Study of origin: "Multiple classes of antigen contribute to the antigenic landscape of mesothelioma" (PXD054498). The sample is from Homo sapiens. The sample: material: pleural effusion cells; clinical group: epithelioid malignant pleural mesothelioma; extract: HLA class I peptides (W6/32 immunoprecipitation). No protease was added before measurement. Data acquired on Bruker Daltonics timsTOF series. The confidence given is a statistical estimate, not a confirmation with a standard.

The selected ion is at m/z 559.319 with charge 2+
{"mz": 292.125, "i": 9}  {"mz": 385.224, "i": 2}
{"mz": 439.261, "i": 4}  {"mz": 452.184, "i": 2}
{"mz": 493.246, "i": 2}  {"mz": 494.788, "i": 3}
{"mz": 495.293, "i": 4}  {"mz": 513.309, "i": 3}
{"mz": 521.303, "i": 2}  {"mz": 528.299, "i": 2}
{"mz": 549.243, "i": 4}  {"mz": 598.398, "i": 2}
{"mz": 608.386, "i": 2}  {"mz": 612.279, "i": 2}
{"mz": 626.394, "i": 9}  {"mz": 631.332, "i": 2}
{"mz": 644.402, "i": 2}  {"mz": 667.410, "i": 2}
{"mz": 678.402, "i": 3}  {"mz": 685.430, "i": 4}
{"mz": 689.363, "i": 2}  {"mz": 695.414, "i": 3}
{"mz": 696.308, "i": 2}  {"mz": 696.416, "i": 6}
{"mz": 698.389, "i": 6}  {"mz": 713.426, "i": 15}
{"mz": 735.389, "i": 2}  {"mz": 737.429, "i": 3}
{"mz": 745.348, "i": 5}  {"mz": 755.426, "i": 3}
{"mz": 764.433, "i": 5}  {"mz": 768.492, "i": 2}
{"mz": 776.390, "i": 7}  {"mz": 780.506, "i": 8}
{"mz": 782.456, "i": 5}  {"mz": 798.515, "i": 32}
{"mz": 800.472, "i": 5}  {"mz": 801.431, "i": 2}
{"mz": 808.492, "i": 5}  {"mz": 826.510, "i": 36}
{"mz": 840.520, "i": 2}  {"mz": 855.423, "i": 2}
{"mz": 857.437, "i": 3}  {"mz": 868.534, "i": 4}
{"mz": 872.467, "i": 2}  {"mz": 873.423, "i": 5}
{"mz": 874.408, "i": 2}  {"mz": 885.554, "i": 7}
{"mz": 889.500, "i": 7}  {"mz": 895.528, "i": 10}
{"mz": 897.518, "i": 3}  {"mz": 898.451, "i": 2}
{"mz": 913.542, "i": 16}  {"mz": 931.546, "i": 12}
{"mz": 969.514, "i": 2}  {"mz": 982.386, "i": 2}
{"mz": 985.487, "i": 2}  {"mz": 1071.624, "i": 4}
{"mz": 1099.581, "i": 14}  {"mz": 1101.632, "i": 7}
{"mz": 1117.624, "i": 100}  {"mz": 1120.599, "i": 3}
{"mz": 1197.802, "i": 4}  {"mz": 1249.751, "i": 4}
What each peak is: 292.125 [y2] | 889.500 [y7] | 494.788 [y8²⁺] | 385.224 [b3] | 513.309 [b4] | 626.394 [b5] | 713.426 [b6] | 826.510 [b7] | 913.542 [b8] | 495.293 [b4-H2O] | 608.386 [b5-H2O] | 695.414 [b6-H2O] | 808.492 [b7-H2O] | 895.528 [b8-H2O] | 598.398 [a5] | 685.430 [a6] | 798.515 [a7] | 885.554 [a8] | 1117.624 [precursor]
Likeliest peptide: EVRKLSISW
How sure: 99%
PTMs: none
Calculated mass: 1116.6291 Da
Share of listed intensity explained: 61%
Cleavages seen: 8 of 8
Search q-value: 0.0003
From protein: DnaJ homolog subfamily C member 16 (DNAJC16, Q9Y2G8)
Organism: Homo sapiens
Measured neutral mass: 1116.623 Da
Order not fixed by the main ion series: none